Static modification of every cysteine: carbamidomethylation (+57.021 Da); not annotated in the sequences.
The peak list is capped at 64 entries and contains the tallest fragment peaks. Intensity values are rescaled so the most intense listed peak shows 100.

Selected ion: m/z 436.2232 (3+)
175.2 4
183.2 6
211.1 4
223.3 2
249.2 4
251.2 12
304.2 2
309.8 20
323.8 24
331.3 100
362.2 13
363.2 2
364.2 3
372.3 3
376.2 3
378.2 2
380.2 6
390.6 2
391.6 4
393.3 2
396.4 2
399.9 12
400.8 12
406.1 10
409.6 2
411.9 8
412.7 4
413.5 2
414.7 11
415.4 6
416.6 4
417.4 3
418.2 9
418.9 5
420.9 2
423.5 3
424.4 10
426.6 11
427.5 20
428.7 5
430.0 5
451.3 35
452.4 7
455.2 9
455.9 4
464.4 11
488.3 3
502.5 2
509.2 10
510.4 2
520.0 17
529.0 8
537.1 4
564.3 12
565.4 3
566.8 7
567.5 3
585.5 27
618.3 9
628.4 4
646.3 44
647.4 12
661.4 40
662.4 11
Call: HLEEHPLFER (99%)
Modifications: none
Chemical formula: C59H87N17O17
Theoretical neutral mass: 1305.6466 Da
Explained intensity: 62%
Cleavages seen: 9 of 9
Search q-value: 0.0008
Protein: tRNA (guanine-N(7)-)-methyltransferase (TRM8, Q12009)
Taxon: Saccharomyces cerevisiae
Observed mass: 1305.648 Da
Peak labels: 175.2 (y1), 251.2 (b2), 304.2 (y2), 323.8 (b5²⁺), 331.3 (y5²⁺), 362.2 (b3-H2O), 363.2 (b3-H2O isotope), 380.2 (b3), 399.9 (y6²⁺), 451.3 (y3), 452.4 (y3 isotope), 455.2 (y7-H2O²⁺), 464.4 (y7²⁺), 509.2 (b4), 510.4 (b4 isotope), 564.3 (y4), 565.4 (y4 isotope), 566.8 (b9²⁺), 585.5 (y9²⁺), 646.3 (b5), 647.4 (b5 isotope), 661.4 (y5), 662.4 (y5 isotope)

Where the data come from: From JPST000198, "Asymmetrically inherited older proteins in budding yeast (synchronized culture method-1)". The sample was sourced from Saccharomyces cerevisiae. Recorded for this sample: material: daughter cells; treatment: alpha-factor synchronization; time: one cell cycle after G1 release; fraction: fraction 8. Protease used: trypsin. The instrument used was LTQ Orbitrap. Fragments were measured at unit resolution, so match them within 0.5 m/z.